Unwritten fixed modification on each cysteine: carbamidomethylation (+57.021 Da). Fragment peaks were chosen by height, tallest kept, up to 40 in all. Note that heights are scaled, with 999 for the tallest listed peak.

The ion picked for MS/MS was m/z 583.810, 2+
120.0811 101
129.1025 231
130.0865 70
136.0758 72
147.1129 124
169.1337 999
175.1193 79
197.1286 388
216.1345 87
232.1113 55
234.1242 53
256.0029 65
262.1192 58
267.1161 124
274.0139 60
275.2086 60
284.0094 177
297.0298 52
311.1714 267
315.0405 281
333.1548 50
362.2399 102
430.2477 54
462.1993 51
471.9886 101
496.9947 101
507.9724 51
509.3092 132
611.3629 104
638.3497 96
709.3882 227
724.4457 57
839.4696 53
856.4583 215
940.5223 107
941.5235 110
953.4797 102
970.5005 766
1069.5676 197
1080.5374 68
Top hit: PVNFAEFSKK (fairly confident, 90%)
Modified residues: none | Backbone bonds with an ion: 9 of 9 | Source protein: High mobility group protein B3 (HMGB3, O15347) | Residues: 35-44 | Organism: Homo sapiens | Precursor neutral mass: 1165.605 Da | Stretches of unproven order: none
Explained peaks: Imm-F at 120.0811, y1-H2O at 129.1025, y1-NH3 at 130.0865, y1 at 147.1129, a2 at 169.1337, b2 at 197.1286, int(SK) at 216.1345, int(NF-CO) at 234.1242, int(NF) at 262.1192, y2 at 275.2086, b3 at 311.1714, int(NFA) at 333.1548, y3 at 362.2399, int(NFAE) at 462.1993, y4 at 509.3092, y5 at 638.3497, y6 at 709.3882, y7 at 856.4583, y8-NH3 at 953.4797, y8 at 970.5005, y9 at 1069.5676

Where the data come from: The sample was sourced from Homo sapiens. Experimental condition: strain: HEK293T; material: cells; method: Q Exactive, data-dependent MS/MS. The experiment used HCD for fragmentation.